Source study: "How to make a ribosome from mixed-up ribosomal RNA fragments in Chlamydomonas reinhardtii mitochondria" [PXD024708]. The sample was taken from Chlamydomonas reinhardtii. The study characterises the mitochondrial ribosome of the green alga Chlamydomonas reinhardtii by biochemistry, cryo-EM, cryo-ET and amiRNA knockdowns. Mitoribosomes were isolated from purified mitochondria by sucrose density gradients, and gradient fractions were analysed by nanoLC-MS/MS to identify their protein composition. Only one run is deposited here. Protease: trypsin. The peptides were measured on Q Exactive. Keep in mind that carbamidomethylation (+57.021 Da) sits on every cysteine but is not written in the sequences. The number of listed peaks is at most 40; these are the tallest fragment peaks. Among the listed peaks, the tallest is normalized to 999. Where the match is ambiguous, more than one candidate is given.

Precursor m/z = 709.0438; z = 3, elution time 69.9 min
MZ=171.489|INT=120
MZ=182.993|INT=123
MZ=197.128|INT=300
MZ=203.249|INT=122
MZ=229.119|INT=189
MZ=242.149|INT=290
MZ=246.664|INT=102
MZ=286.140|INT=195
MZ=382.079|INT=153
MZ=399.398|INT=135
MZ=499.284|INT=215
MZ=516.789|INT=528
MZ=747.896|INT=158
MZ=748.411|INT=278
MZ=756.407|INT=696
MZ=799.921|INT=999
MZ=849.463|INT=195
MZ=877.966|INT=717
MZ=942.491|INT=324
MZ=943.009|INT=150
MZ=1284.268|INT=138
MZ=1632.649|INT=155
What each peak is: y7 at 748.411, y10^2 at 516.789, y15^2 at 756.407, y16^2 at 799.921, y17^2 at 849.463, y18^2 at 877.966, y19^2 at 942.491, b3 at 242.149, y15-NH3^2 at 747.896, internal PV at 197.128, internal VE at 229.119, internal VEG at 286.140
Shortlist: {"AAVEGVSPPVADGARPPPQPGR": "90%"}
Modifications: none | Mass error: +0.9 ppm | Bonds covered: 7 of 21 | Measured neutral mass: 2124.110 Da | Residues whose order the peaks leave open: A1-V3, P8-D12, G13-R15, P16-R22